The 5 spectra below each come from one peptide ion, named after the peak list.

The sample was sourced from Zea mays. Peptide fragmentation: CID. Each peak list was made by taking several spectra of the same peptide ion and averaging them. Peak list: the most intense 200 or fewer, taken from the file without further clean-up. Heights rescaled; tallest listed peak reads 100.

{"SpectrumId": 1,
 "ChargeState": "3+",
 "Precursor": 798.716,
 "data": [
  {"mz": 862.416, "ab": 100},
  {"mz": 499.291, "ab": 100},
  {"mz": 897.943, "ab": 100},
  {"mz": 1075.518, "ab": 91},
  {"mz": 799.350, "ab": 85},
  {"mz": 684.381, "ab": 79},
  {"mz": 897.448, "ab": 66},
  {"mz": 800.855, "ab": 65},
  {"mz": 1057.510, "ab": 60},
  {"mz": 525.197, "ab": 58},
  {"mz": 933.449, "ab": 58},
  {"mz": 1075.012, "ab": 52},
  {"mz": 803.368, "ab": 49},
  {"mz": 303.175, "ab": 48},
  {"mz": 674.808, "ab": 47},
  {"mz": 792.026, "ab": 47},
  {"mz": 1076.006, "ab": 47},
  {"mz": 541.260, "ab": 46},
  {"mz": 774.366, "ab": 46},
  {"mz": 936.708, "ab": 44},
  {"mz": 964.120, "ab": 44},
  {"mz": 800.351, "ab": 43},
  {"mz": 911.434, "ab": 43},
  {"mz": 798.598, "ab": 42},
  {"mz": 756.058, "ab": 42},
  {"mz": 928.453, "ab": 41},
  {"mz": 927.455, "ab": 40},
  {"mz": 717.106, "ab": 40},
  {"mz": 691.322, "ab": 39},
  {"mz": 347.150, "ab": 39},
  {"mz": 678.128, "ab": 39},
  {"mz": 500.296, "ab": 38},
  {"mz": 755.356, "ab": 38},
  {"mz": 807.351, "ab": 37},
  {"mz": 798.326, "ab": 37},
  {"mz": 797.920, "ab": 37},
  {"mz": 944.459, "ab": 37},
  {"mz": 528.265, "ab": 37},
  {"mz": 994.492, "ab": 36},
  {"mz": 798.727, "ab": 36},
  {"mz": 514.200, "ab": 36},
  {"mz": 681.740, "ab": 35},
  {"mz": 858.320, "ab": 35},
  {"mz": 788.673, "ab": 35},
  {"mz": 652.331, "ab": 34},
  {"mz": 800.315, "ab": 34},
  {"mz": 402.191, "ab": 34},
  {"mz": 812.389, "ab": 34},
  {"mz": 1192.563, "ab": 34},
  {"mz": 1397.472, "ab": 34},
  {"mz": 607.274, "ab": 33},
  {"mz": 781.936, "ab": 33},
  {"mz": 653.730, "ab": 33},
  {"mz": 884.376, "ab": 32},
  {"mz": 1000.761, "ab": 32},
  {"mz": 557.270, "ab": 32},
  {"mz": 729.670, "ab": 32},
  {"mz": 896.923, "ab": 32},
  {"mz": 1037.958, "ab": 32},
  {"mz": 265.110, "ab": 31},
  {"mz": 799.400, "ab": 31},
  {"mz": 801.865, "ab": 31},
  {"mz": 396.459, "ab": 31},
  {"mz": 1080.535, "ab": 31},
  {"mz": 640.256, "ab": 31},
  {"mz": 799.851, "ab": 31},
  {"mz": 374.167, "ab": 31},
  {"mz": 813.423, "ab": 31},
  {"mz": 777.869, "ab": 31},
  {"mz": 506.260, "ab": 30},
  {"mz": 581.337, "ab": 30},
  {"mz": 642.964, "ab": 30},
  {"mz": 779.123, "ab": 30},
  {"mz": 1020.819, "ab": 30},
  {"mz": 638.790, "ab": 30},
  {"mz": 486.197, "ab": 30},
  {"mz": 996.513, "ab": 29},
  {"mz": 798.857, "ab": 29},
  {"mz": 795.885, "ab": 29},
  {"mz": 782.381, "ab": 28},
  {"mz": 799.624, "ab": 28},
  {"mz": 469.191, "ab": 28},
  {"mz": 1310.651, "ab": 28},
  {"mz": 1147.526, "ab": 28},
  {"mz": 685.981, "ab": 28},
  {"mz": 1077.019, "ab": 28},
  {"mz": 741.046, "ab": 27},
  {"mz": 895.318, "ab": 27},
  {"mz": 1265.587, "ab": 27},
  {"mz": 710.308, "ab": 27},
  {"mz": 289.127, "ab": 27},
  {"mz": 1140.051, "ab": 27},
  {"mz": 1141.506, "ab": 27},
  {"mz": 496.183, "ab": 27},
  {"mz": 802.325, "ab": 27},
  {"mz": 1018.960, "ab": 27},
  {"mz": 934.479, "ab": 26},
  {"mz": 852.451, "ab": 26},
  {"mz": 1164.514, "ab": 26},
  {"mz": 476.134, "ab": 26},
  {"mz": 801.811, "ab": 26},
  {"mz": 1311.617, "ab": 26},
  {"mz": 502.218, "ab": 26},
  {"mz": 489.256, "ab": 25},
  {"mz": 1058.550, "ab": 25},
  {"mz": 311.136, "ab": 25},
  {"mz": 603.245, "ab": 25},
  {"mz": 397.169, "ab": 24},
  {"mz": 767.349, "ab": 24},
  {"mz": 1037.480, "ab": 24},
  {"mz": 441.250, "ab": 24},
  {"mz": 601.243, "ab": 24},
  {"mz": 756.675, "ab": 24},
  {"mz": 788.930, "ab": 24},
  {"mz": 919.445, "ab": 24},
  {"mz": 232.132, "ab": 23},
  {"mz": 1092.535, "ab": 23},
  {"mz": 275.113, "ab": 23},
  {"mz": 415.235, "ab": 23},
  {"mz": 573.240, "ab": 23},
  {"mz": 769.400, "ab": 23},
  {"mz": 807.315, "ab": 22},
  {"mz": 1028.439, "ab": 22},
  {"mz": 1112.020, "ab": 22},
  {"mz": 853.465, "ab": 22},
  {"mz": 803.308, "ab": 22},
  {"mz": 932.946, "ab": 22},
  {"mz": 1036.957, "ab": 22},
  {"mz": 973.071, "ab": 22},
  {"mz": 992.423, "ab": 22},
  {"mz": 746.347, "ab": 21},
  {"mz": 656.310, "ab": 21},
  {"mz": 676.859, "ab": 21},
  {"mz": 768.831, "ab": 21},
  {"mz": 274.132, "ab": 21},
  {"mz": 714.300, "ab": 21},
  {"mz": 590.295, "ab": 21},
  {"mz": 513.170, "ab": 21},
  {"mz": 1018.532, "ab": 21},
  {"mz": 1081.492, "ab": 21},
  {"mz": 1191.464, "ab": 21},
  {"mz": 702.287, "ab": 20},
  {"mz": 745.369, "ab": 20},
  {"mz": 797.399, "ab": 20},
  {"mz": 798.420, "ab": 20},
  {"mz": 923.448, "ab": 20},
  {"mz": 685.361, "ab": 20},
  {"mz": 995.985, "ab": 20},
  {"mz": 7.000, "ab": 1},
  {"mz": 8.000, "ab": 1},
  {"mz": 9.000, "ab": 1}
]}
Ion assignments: 303.18 y3, 499.29 y5, 684.38 y7, 927.46 y9, 402.19 b4, 919.45 b8, 803.37 y16-NH3²⁺, 755.36 b7-NH3, 500.30 y5+i, 928.45 y9+i
Candidates:
1. TAQTLQEFAGGSFEDQGQPVAGR (confidence 90%)
Bonds covered: 6 of 22

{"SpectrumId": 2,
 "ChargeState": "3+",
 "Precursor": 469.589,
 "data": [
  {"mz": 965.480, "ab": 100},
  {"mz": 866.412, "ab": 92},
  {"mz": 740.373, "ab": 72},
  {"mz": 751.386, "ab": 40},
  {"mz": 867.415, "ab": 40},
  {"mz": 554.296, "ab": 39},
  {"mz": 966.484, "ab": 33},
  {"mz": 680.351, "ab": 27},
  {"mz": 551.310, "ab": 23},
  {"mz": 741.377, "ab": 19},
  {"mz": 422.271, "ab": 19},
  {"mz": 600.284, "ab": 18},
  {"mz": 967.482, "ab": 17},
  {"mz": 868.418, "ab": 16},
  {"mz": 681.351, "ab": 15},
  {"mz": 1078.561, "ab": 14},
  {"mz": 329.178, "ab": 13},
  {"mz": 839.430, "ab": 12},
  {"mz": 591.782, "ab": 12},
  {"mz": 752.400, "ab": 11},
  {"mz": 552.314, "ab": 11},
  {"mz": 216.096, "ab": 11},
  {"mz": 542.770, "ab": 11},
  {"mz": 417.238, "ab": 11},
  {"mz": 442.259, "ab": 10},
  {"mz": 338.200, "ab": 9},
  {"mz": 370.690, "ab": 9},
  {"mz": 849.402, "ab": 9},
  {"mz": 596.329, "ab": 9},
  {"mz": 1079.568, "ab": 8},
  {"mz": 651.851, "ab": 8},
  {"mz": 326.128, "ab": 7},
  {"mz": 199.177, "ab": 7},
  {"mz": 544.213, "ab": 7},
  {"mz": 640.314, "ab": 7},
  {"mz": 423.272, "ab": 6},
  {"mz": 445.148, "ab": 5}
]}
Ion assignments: 422.27 y3, 551.31 y4, 680.35 y5, 751.39 y6, 866.41 y7, 965.48 y8, 1078.56 y9, 596.33 y10²⁺, 216.10 b2, 329.18 b3, 442.26 b4, 445.15 DAEE internal, 423.27 y3+i, 552.31 y4+i, 681.35 y5+i, 752.40 y6+i, 867.42 y7+i, 868.42 y7+2i, 966.48 y8+i, 967.48 y8+2i, 1079.57 y9+i
Candidates:
1. SQIIVDAEEFKK (confidence 99%)
Bonds covered: 8 of 11

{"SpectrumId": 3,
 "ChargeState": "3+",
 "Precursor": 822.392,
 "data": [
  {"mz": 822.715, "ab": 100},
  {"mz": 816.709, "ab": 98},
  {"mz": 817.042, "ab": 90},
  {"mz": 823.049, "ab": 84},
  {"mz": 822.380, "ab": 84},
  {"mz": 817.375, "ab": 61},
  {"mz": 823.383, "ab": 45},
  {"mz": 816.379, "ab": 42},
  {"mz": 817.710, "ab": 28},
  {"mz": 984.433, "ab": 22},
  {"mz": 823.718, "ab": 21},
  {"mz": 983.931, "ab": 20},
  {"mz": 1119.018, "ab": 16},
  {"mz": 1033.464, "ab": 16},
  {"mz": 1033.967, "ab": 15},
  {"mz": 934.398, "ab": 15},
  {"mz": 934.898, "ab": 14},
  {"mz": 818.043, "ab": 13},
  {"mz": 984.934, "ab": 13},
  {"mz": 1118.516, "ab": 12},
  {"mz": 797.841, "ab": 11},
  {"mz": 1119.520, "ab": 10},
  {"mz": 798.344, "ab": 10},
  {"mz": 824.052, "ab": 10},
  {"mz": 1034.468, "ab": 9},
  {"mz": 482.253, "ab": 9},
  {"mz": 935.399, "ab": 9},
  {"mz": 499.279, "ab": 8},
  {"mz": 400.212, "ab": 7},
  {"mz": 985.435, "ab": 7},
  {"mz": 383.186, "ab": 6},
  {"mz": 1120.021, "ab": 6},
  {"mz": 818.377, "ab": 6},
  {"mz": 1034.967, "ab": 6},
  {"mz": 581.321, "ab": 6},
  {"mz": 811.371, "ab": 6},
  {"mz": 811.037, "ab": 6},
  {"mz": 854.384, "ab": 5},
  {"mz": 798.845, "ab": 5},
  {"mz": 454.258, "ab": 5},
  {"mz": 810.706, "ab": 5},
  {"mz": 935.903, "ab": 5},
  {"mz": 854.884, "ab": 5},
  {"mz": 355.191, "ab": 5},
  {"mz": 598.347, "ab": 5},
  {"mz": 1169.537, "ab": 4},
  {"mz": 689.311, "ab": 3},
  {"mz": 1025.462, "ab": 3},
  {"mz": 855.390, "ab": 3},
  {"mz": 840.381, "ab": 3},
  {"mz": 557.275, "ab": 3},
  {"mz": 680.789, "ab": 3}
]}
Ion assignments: 557.28 y5, 840.38 y8, 1025.46 y10, 680.79 y13²⁺, 797.84 y15²⁺, 854.38 y16²⁺, 934.40 y17²⁺, 983.93 y18²⁺, 1033.46 y19²⁺, 1118.52 y21²⁺, 400.21 b4, 499.28 b5, 598.35 b6, 383.19 b4-NH3, 482.25 b5-NH3, 581.32 b6-NH3, 816.38 precursor-H2O³⁺, 816.71 precursor-NH3³⁺, 822.38 precursor³⁺, 798.34 y15²⁺+i, 798.85 y15²⁺+2i, 817.04 precursor-NH3³⁺+i, 817.38 precursor-NH3³⁺+2i, 817.71 precursor-NH3³⁺+3i, 822.72 precursor³⁺+i, 823.05 precursor³⁺+2i, 823.38 precursor³⁺+3i, 854.88 y16²⁺+i, 855.39 y16²⁺+2i, 934.90 y17²⁺+i, 935.40 y17²⁺+2i, 935.90 y17²⁺+3i, 984.43 y18²⁺+i, 984.93 y18²⁺+2i, 985.44 y18²⁺+3i, 1033.97 y19²⁺+i, 1034.47 y19²⁺+2i, 1034.97 y19²⁺+3i, 1119.02 y21²⁺+i, 1119.52 y21²⁺+2i, 1120.02 y21²⁺+3i
Candidates:
1. QTGLVVC[+57.0215]LPHGYDGQGPEHSSAR (confidence 90%)
Bonds covered: 10 of 22

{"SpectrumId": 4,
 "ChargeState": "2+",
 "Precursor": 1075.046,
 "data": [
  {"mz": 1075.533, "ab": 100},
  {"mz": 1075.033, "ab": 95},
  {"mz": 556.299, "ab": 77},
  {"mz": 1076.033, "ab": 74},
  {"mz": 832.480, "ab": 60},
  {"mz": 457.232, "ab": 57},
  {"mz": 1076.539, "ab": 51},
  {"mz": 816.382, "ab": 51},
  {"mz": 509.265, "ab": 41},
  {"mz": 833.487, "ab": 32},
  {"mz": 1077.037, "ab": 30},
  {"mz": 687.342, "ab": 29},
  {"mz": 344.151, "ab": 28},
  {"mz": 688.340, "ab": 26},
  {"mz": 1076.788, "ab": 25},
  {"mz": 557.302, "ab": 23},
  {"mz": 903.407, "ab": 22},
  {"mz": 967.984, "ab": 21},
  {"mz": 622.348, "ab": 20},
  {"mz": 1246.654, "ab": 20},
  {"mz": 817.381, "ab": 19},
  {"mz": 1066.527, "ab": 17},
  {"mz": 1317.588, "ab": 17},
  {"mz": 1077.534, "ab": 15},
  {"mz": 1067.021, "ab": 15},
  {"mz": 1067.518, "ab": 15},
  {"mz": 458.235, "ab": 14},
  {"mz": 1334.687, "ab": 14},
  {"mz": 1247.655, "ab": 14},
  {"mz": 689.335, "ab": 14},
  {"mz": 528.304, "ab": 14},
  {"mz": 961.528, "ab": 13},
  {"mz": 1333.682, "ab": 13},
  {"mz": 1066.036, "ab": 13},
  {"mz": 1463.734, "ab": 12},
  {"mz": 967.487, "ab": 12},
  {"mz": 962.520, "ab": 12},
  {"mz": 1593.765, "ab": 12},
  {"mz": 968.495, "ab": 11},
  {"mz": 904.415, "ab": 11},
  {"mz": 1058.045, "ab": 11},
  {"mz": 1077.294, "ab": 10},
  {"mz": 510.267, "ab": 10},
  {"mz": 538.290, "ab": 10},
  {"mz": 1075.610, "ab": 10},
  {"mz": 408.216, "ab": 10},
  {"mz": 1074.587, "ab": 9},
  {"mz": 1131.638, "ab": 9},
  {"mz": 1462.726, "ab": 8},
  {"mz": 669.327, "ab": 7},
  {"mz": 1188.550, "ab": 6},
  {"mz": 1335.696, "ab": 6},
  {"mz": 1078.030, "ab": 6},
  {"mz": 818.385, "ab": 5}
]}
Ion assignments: 408.22 y3, 509.27 y4, 622.35 y5, 832.48 y7, 961.53 y8, 1131.64 y10, 1246.65 y11, 1333.68 y12, 1462.73 y13, 1593.77 y14, 967.49 y17²⁺, 344.15 b3, 457.23 b4, 556.30 b5, 687.34 b6, 816.38 b7, 903.41 b8, 1188.55 b11, 1317.59 b12, 538.29 b5-H2O, 669.33 b6-H2O, 528.30 a5, 1066.04 precursor-H2O²⁺, 1075.03 precursor²⁺, 458.24 b4+i, 510.27 y4+i, 557.30 b5+i, 688.34 b6+i, 689.34 b6+2i, 817.38 b7+i, 818.39 b7+2i, 833.49 y7+i, 904.42 b8+i, 962.52 y8+i, 967.98 y17²⁺+i, 968.50 y17²⁺+2i, 1066.53 precursor-H2O²⁺+i, 1067.02 precursor-H2O²⁺+2i, 1067.52 precursor-H2O²⁺+3i, 1075.53 precursor²⁺+i, 1076.03 precursor²⁺+2i, 1076.54 precursor²⁺+3i, 1247.66 y11+i, 1334.69 y12+i, 1335.70 y12+2i, 1463.73 y13+i
Candidates:
1. SQQLVMESN[+0.9840]GLEPLLTNFK (confidence 99%)
Bonds covered: 13 of 18

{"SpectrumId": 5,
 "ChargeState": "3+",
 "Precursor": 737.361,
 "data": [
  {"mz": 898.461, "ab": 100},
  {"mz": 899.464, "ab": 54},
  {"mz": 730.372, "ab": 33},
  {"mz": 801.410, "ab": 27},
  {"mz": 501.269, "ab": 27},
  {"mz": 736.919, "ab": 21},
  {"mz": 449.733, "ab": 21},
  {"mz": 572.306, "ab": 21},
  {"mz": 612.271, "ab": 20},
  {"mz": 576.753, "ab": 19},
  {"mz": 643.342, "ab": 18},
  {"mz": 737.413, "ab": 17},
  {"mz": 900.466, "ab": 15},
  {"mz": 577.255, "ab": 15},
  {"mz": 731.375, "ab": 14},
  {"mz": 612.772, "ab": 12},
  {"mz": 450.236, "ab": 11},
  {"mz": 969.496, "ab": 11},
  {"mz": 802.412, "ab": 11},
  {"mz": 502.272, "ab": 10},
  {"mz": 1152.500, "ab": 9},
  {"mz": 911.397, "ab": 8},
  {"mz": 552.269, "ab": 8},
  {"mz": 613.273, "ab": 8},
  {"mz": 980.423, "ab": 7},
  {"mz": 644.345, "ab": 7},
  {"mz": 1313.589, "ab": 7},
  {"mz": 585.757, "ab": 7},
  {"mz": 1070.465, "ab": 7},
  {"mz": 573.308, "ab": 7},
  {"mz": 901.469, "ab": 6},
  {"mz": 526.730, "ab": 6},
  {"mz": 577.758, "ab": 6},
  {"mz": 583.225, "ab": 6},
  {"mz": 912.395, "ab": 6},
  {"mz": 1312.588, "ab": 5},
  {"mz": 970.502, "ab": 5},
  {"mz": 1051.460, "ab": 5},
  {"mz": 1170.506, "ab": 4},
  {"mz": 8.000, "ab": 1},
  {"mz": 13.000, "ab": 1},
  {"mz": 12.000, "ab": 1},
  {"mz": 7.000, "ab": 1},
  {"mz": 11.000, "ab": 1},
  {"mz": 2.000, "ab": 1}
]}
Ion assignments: 501.27 y5, 572.31 y6, 643.34 y7, 730.37 y8, 801.41 y9, 898.46 y10, 449.73 y10²⁺, 969.50 y11, 911.40 b10, 1170.51 b13, 1312.59 b15, 552.27 b7-H2O, 980.42 b11-H2O, 1051.46 b12-H2O, 1152.50 b13-H2O, 450.24 y10²⁺+i, 502.27 y5+i, 573.31 y6+i, 644.35 y7+i, 731.38 y8+i, 802.41 y9+i, 899.46 y10+i, 900.47 y10+2i, 901.47 y10+3i, 912.40 b10+i, 970.50 y11+i, 1313.59 b15+i
Candidates:
1. TLGGGPSPDESATAAPASAAPAASR (confidence 90%)
Bonds covered: 9 of 24